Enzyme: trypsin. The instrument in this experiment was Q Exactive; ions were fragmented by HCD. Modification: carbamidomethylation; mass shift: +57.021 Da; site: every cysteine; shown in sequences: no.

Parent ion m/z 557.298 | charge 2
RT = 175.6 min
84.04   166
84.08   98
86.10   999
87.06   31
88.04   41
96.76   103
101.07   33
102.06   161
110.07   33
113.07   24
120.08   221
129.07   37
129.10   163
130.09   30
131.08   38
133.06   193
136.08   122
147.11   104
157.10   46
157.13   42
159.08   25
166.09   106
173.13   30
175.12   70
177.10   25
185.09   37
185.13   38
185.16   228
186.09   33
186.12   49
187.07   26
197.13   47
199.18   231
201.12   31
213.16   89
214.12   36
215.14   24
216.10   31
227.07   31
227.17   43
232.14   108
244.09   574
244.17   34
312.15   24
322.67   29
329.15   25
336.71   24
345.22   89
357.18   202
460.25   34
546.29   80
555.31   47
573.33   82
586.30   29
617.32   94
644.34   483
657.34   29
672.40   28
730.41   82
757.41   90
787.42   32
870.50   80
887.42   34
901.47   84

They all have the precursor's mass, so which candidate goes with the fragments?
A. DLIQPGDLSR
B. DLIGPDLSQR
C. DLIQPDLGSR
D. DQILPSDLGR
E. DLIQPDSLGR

D, DQILPSDLGR. Matched fragment ions of the b and y series: 3 for A, 1 for B, 3 for C, 10 for D and 5 for E.

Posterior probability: 0.99
Fragment annotation: immonium L/I at 86.10 | b2 at 244.09 | y6 at 644.34 | int(IL-CO) at 199.18 | b3 at 357.18 | immonium Q-NH3 at 84.04 | y2 at 232.14 | y7 at 757.41 | y3 at 345.22 | y8 at 870.50 | y1 at 175.12 | int(PS-CO) at 157.10 | int(IL) at 227.17 | a1 at 88.04 | int(PS) at 185.09 | y4 at 460.25 | immonium Q at 101.07 | b2-NH3 at 227.07 | a2 at 216.10 | y6²⁺ at 322.67